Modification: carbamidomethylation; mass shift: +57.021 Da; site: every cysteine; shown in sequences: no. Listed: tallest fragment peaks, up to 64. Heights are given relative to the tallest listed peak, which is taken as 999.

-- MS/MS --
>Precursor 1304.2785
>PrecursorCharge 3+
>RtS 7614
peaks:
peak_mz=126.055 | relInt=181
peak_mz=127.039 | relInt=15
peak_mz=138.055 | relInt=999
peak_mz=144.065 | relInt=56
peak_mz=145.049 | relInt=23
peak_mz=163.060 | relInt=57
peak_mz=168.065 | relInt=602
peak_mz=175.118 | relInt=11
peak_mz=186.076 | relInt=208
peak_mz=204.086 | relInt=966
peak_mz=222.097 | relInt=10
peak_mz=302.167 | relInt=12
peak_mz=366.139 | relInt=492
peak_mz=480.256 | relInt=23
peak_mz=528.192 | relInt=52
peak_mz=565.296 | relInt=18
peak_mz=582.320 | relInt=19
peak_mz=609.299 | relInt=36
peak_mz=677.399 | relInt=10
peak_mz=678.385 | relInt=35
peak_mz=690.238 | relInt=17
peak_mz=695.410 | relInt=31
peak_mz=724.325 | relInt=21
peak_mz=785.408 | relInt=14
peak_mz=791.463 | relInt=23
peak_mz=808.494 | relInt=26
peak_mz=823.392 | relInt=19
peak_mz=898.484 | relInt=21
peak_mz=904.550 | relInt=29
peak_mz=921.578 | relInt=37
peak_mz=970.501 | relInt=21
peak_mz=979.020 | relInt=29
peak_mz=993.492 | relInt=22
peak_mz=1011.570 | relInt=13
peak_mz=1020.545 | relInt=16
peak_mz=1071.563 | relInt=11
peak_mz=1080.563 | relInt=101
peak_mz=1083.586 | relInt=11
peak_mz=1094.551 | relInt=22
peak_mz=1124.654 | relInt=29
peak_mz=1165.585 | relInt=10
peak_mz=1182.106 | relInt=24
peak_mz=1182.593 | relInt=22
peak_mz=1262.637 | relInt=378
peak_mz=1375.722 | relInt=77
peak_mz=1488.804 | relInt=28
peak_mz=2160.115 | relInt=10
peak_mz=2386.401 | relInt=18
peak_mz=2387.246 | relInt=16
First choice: not identified

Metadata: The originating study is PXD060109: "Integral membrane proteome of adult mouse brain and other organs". Material from Mus musculus was analysed. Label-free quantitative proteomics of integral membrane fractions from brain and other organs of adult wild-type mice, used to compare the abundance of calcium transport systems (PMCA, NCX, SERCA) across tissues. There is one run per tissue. The sample: genotype: wild type; material: lung; extract: integral membrane fraction (carbonate-extracted); time: adult. Proteolytic enzyme: trypsin.